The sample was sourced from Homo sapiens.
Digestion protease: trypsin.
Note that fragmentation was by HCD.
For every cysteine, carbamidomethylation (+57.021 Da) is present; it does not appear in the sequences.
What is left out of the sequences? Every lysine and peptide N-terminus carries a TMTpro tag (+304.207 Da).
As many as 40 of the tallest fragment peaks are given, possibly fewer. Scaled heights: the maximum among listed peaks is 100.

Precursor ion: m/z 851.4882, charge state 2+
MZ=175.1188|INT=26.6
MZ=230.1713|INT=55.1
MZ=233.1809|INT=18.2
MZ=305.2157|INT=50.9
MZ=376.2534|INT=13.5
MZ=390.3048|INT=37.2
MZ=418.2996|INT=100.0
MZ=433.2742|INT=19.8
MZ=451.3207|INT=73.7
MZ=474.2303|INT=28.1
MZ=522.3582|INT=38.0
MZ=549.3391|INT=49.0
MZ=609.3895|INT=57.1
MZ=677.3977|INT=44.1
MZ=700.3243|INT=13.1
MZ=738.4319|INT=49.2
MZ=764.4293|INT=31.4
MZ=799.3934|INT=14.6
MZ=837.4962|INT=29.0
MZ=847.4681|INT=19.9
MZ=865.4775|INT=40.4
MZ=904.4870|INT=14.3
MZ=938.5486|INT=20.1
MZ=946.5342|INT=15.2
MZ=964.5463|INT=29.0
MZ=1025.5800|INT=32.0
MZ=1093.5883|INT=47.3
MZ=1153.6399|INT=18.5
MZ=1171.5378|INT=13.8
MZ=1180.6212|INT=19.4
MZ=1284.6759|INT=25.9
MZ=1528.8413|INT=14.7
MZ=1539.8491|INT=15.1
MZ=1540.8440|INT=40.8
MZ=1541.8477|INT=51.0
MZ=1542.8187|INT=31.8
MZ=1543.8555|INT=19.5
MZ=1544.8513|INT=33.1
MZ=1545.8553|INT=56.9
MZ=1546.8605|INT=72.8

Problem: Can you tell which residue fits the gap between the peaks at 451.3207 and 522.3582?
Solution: Taking the difference yields 71.0375, in agreement with alanine (A), residue mass 71.0371.

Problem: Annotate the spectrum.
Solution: 451.3207 y1 | 522.3582 y2 | 609.3895 y3 | 738.4319 y4 | 837.4962 y5 | 938.5486 y6 | 1025.5800 y7 | 1153.6399 y8 | 1284.6759 y9 | 418.2996 b1 | 549.3391 b2 | 677.3977 b3 | 764.4293 b4 | 865.4775 b5 | 964.5463 b6 | 1093.5883 b7 | 1180.6212 b8 | 847.4681 b5-H2O | 946.5342 b6-H2O | 390.3048 a1 | 305.2157 tag ion

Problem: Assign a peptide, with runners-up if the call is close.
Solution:
1) LMQSTVESAK - firm

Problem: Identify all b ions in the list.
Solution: b1, b2, b3, b4, b5, b6, b7 and b8.

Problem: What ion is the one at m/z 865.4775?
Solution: Ion: b5. m/z: 865.4775. Corresponds to the first 5 residues (LMQST), charge 1+.